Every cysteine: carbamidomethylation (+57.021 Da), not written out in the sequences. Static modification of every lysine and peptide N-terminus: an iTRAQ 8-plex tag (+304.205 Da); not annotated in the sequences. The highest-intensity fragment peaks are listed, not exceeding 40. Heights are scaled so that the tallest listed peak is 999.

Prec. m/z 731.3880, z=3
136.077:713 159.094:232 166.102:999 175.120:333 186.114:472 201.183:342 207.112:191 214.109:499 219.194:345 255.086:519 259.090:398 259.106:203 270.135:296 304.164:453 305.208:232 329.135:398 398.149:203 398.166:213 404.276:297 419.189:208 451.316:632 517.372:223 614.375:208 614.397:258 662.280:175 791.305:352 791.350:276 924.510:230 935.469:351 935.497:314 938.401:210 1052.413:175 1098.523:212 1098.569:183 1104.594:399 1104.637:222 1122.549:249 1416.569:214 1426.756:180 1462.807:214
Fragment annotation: 136.077 imm. Y, 159.094 imm. W, 305.208 whole tag, 451.316 y1, 614.375 y2, 924.510 y4, 935.469 b5, 1098.523 b6
First choice: SWVEEYVAFYYK
Confidence in the match: 90%
Next best: none
Mods: only the fixed ones
Calculated monoisotopic mass: 2191.1451 Da
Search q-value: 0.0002
Protein's organism: Arachis hypogaea
Precursor neutral mass: 2191.142 Da
Residues the ladder does not order: S1-E5, V7-A8, F9-Y10

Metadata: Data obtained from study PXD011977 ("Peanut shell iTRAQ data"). The sample originates from Arachis hypogaea. Experimental condition: run type: fraction series; material: shell; extract: high-pH reversed-phase peptide fraction; itraq channels: mixed treatment conditions. For digestion, trypsin was used. Recorded on TripleTOF 5600.